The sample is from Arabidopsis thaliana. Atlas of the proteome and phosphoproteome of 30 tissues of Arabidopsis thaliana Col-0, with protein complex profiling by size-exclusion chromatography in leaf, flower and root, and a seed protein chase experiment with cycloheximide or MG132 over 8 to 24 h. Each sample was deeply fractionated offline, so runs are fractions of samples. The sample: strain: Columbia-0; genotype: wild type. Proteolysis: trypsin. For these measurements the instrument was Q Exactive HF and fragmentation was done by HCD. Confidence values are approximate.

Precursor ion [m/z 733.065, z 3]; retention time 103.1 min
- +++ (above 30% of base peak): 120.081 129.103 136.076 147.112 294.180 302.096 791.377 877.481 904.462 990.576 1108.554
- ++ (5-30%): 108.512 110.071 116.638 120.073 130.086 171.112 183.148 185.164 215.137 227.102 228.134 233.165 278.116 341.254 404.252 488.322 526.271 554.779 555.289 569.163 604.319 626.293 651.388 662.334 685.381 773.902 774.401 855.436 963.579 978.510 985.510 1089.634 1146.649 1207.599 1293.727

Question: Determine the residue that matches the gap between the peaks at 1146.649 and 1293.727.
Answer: Subtraction gives 147.078, which matches the residue mass of phenylalanine (F) (147.068).

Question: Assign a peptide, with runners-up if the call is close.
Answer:
#1 KLVFYPEIVGFIEEEKEK (confidence 0.99)

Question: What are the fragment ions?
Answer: 120.081 -> imm(F) | 129.103 -> y1-18 | 130.086 -> y1-17 | 136.076 -> imm(Y) | 147.112 -> y1 | 227.102 -> int. PE | 341.254 -> b3 | 404.252 -> y3 | 488.322 -> b4 | 526.271 -> y8^2 | 554.779 -> y9^2 | 604.319 -> y10^2 | 651.388 -> b5 | 662.334 -> y5 | 773.902 -> y13^2 | 774.401 -> y13^2 isotope | 791.377 -> y6 | 855.436 -> y14^2 | 877.481 -> b7 | 904.462 -> y7 | 978.510 -> y16^2 | 990.576 -> b8 | 1089.634 -> b9 | 1108.554 -> y9 | 1146.649 -> b10 | 1293.727 -> b11

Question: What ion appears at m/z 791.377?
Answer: The m/z 791.377 peak is y6, meaning the last 6 residues (EEEKEK), charge 1+.

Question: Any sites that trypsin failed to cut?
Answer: After K1 and K16; 2 in total.

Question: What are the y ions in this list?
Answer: y1, y3, y5, y6, y7, y8, y9, y10, y13, y14 and y16.

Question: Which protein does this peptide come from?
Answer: Selenoprotein F (AXX17_At1g05200, A0A178W3Q1), residues 93 to 110; the same sequence is also encoded elsewhere (other genes: 2).